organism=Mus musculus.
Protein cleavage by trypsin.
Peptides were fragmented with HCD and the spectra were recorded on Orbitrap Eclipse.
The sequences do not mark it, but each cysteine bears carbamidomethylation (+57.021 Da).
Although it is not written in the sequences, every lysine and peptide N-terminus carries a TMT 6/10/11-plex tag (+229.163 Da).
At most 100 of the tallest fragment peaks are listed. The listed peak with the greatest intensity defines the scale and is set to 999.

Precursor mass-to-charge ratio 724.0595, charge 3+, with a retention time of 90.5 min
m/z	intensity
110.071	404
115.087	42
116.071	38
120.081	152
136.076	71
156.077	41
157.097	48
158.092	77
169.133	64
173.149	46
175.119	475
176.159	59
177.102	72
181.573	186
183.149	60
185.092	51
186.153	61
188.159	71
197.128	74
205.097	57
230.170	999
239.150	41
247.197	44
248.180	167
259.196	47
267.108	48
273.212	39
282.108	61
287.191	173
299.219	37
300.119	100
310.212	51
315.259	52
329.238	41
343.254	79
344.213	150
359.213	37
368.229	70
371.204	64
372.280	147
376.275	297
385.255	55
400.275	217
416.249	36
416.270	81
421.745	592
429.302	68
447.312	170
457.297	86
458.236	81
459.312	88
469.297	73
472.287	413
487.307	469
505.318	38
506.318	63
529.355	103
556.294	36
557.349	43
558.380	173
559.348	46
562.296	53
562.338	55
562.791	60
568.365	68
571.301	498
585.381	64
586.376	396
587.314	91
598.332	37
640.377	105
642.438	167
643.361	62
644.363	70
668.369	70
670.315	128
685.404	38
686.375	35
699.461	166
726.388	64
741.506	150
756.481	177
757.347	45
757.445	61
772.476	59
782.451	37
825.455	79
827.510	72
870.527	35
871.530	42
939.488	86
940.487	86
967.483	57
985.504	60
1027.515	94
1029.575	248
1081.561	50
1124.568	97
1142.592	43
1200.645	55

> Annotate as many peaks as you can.
m/z 230.170: tag ion
m/z 421.745: y7²⁺
m/z 571.301: y10²⁺
m/z 175.119: y1
m/z 487.307: b3
m/z 472.287: y4
m/z 586.376: b4
m/z 1029.575: b9
m/z 400.275: b2
m/z 756.481: b6
m/z 287.191: b1
m/z 558.380: a4
m/z 699.461: b5
m/z 372.280: a2
m/z 670.315: internal PSDVRD
m/z 300.119: internal SDP
m/z 1124.568: y10-NH3
m/z 1027.515: y9-NH3
m/z 587.314: y5
m/z 459.312: a3
m/z 940.487: y8-NH3
m/z 458.236: internal SDVR
m/z 825.455: y7-NH3
m/z 158.092: y1-NH3
m/z 469.297: b3-H2O
m/z 827.510: b7
m/z 368.229: y3-NH3
m/z 568.365: b4-H2O
m/z 371.204: internal DVR
m/z 726.388: y6-NH3
m/z 282.108: internal SDP-H2O
m/z 562.791: y10-NH3²⁺
m/z 385.255: y3
m/z 562.296: y10-H2O²⁺
m/z 185.092: internal PS
m/z 157.097: internal PS-CO
m/z 259.196: a1

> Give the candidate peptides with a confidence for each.
GLSVLGASDPSDVRDSPLR (0.99)

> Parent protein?
Pleckstrin homology domain containing, family A member 5 (Plekha5, E9Q6H8), residues 1088 to 1106.